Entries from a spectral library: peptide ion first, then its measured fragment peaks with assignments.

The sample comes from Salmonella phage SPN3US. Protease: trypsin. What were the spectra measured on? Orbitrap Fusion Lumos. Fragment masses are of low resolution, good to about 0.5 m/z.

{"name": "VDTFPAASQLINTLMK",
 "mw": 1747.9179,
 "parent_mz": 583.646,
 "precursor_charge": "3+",
 "ions": [[110.2,33.01],[120.1,100.00,"immonium F"],[129.2,39.67],[136.2,38.57],[147.1,33.57,"y1"],[159.2,27.37],[169.1,62.89],[175.1,42.70],[183.2,25.44],[187.1,45.31,"a2"],[197.2,25.54],[199.2,53.37],[200.2,25.76],[201.3,40.53],[215.2,63.82,"b2"],[216.1,39.26],[221.2,25.90],[226.2,25.59],[227.2,40.67],[240.2,37.89],[243.3,30.10],[245.3,26.71],[278.2,31.76,"y2"],[284.2,34.74],[285.2,25.10],[298.2,34.01],[312.2,26.37],[316.2,37.77,"b3"],[326.2,27.42],[329.3,29.03],[340.2,25.37],[386.3,28.64,"b8-18^2"],[424.3,32.03],[430.2,41.55],[437.2,25.49],[442.3,34.38],[451.3,27.10],[454.3,27.71],[455.3,33.40],[469.3,25.10],[470.3,25.90],[471.2,46.19],[485.3,45.56],[535.4,43.73],[543.4,32.84],[556.3,51.07],[566.3,82.91],[567.3,49.12],[569.5,29.52],[574.7,29.37],[606.3,68.51,"y5"],[607.3,26.93,"y5 13C"],[623.3,27.56],[635.2,26.25],[643.9,32.42,"y12^2"],[662.0,39.14],[719.4,88.13,"y6"],[720.4,50.98,"y6 13C"],[752.4,41.28],[753.4,31.86],[832.5,65.67,"y7"],[833.5,29.91,"y7 13C"],[865.4,46.39],[866.3,27.71]]}
Match probability: 99%

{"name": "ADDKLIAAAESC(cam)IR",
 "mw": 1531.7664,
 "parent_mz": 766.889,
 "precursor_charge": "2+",
 "ions": [[120.1,9.30],[129.2,64.26],[130.1,9.92],[136.2,9.65],[147.2,13.71],[157.2,10.61,"y1-18"],[168.1,10.69],[169.2,8.74],[173.1,9.68],[175.2,35.69,"y1"],[183.2,9.59],[185.2,10.28],[187.1,8.67,"b2"],[197.2,10.63],[199.1,22.74],[201.2,12.44],[226.2,25.59],[227.1,17.42],[244.1,34.72],[245.2,12.84],[270.1,11.93,"y2-18"],[282.2,12.59],[283.1,31.18],[302.2,8.72,"b3"],[309.2,13.87],[312.3,14.64],[326.2,15.03],[329.2,9.41],[330.2,9.67],[353.1,14.07],[354.1,34.06],[355.2,10.66],[357.2,17.36],[369.2,10.68],[401.3,9.16],[412.2,10.89,"b4-18"],[430.3,14.33],[467.4,10.63],[500.3,9.34],[515.4,15.33,"a5"],[523.3,9.11],[524.4,18.37],[525.3,31.27,"b5-18"],[535.3,16.72,"y4"],[543.3,39.97,"b5"],[580.3,15.06],[656.3,11.17,"b6"],[699.5,10.12],[720.0,28.27],[725.9,13.44],[727.4,18.38,"b7"],[735.0,100.00],[752.4,18.44],[753.3,10.08],[758.2,16.49,"precursor-18^2"],[806.4,41.43,"y7"],[823.4,16.04],[877.4,78.52,"y8"],[990.5,57.28,"y9"],[991.5,12.01,"y9 13C"],[1009.5,11.73],[1066.5,20.39],[1067.4,9.42],[1103.5,29.88,"y10"]]}
Match probability: 99%

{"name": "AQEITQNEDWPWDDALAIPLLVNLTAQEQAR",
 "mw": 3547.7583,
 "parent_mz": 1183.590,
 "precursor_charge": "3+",
 "ions": [[147.1,25.02],[175.2,47.39,"y1"],[183.2,70.70],[185.1,25.17],[200.1,28.74,"b2"],[211.1,64.21],[242.2,32.74],[244.2,37.89],[246.2,26.27,"y2"],[317.1,25.29],[324.2,42.97],[329.1,97.41,"b3"],[374.3,41.85,"y3"],[384.3,29.91],[395.5,37.33],[404.2,34.25],[423.2,29.42],[428.4,28.88],[442.3,50.24,"b4"],[492.5,31.62],[503.3,44.80,"y4"],[513.2,25.22],[514.2,100.00],[515.3,34.52],[554.0,30.35],[567.3,26.54],[571.2,36.18],[583.3,26.29],[585.2,57.32],[602.3,29.47],[605.3,27.25],[628.3,30.74],[632.4,50.78],[633.5,27.56],[659.4,28.93],[660.3,46.92],[670.4,28.05],[698.2,26.15],[702.2,50.44,"y6"],[719.7,27.47],[727.2,38.79,"y13^2"],[769.3,48.02],[771.1,26.15],[803.4,42.68,"y7"],[804.3,62.26],[840.4,29.25],[856.4,30.37],[875.2,40.72],[883.3,26.44],[968.5,25.51,"y18^2"],[977.6,26.46],[1030.4,73.29,"y9"],[1031.6,28.22,"y9 13C"],[1047.6,25.32],[1064.2,27.91],[1102.8,34.18],[1129.5,43.51,"y10"],[1162.2,33.47],[1215.4,31.10,"b10"],[1216.6,27.98,"b10 13C"],[1242.7,43.55,"y11"],[1452.7,92.77,"y13"],[1453.7,77.54,"y13 13C"],[1454.6,41.92]]}
Match probability: 99%

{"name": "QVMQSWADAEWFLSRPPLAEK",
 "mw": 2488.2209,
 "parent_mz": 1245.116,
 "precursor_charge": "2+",
 "ions": [[129.1,23.34,"y1-18"],[136.2,14.99],[147.1,15.50,"y1"],[155.2,15.09],[175.2,20.17],[182.2,13.78],[183.2,22.00],[185.2,14.21],[198.2,13.15],[200.2,56.35,"a2"],[227.3,14.99],[228.1,49.78,"b2"],[244.1,14.17],[260.1,36.91],[324.2,12.78],[329.1,18.26,"y3-18"],[341.2,18.84,"b3-18"],[342.2,25.00,"b3-17"],[347.2,40.14,"y3"],[356.1,13.32],[359.3,34.79,"b3"],[376.2,19.79],[384.2,16.35],[385.2,13.35],[397.2,17.36],[456.2,15.37],[467.2,13.44],[469.2,20.86,"b4-18"],[470.3,23.45,"b4-17"],[482.1,13.73],[484.2,12.89],[485.2,16.47],[487.3,13.68,"b4"],[500.2,19.48],[508.2,13.50],[539.2,19.09,"y5-18"],[556.3,21.09,"b5-18"],[557.2,55.03,"y5"],[571.3,24.30],[574.2,15.09,"b5"],[596.3,20.50],[597.2,15.43],[613.9,16.22],[654.4,100.00,"y6"],[660.3,14.71],[701.5,13.04],[710.2,14.09],[714.3,14.45],[725.3,22.51],[742.3,16.61,"b6-18"],[743.2,13.04],[810.6,27.32,"y7"],[813.5,15.60,"b7-18"],[864.4,14.07],[897.5,63.09,"y8"],[910.7,13.46],[1010.5,36.82,"y9"],[1011.6,14.04,"y9 13C"],[1131.7,14.81,"y19^2"],[1157.6,35.50,"y10"],[1227.8,17.10],[1236.2,18.32,"precursor-18^2"],[1343.7,19.64,"y11"],[1729.8,13.01,"y15"]]}
Match probability: 99%

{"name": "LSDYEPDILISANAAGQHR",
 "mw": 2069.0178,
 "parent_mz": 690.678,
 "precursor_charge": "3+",
 "ions": [[110.2,34.67,"immonium H"],[120.2,40.60],[129.2,53.96],[130.1,22.81],[136.2,51.32,"immonium Y"],[147.2,27.29],[169.1,20.34],[173.2,42.82,"a2"],[175.1,65.38,"y1"],[183.2,26.61],[185.2,39.48],[187.1,24.18],[199.2,100.00],[200.1,27.47],[201.2,47.14,"b2"],[213.2,40.28],[216.2,46.17],[227.2,43.53],[244.1,20.65],[249.2,22.81,"y4^2"],[251.2,29.22],[274.1,22.63],[276.2,20.94],[284.2,23.97],[293.2,20.31],[298.2,29.05,"b3-18"],[312.2,28.59,"y2"],[316.2,30.71,"b3"],[326.2,50.10],[342.2,32.20,"y10^3"],[344.2,42.16],[400.2,21.37],[409.3,24.69],[411.4,25.66],[439.3,43.58],[440.3,20.91,"y3"],[443.2,23.49],[447.3,22.95,"y9-18^2"],[497.3,26.59,"y4"],[504.3,24.46],[519.3,30.47],[568.4,28.61,"y5"],[575.3,26.34],[634.4,28.59],[639.4,24.00,"y6"],[640.6,20.94],[655.4,21.04],[672.3,24.85],[673.3,27.76],[681.5,35.69],[682.3,22.38],[731.8,37.28,"y14^2"],[753.4,40.16,"y7"],[781.4,46.34],[782.5,33.01],[824.4,21.25,"y8"],[880.4,28.30,"b17^2"],[909.6,21.62],[911.4,84.52,"y9"],[912.3,21.85,"y9 13C"],[1024.5,46.80,"y10"],[1039.6,21.55],[1153.5,32.30],[1154.4,46.22]]}
Match probability: 99%